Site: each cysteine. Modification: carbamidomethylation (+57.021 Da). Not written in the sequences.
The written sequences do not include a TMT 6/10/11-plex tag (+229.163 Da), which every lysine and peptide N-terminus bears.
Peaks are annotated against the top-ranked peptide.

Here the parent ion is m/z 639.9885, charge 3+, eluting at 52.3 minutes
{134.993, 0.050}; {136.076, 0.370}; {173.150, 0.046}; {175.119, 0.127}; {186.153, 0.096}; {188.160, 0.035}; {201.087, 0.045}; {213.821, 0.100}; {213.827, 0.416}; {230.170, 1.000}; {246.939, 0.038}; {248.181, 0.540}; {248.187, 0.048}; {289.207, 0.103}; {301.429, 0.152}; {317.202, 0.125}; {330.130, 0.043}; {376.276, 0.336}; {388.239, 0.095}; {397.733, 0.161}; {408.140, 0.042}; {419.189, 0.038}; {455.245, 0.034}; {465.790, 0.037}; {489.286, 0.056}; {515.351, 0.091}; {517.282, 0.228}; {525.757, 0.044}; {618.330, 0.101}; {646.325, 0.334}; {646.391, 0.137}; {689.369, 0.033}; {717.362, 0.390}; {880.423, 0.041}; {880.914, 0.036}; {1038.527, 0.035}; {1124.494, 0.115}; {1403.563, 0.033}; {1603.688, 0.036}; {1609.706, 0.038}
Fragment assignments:
ion	m/z
y1 +K	376.276
y4++ +MMR	397.733
y5++ +D	455.245
y6 +E	1038.527
b1 +S	317.202
b2 +A	388.239
b3 +E	517.282
b4 +E	646.325
b5 +A	717.362
b6 +Y	880.423
b8 +ED	1124.494
y2-NH3	515.351
y3-NH3	646.391
a1	289.207
a3	489.286
a4	618.330
a5	689.369
internal-AE	201.087
internal-AEE	330.130
internal-YED	408.140
internal-MMR	419.189
Y immonium	136.076
tag ion	230.170
Rank 1: SAEEAYEDMMRK
Assignment confidence: high, 99%
Modified residues: only the fixed ones
Elemental formula: C75[13C]8H134N18[15N]2O27S2
Bonds covered: 9 of 11
Protein's organism: Mus musculus

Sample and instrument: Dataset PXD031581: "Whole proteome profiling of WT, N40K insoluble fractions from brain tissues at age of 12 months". The biological source of the sample is Mus musculus. Sample details: run type: fraction series; material: hippocampus; time: 12 months of age; extract: RIPA-insoluble fraction (8 M urea, 2% SDS); tmt mix: wild type and N40K transgenic; fraction: 35. Proteins were subjected to digestion with trypsin. Fragmentation was carried out by HCD, with Q Exactive HF as the instrument.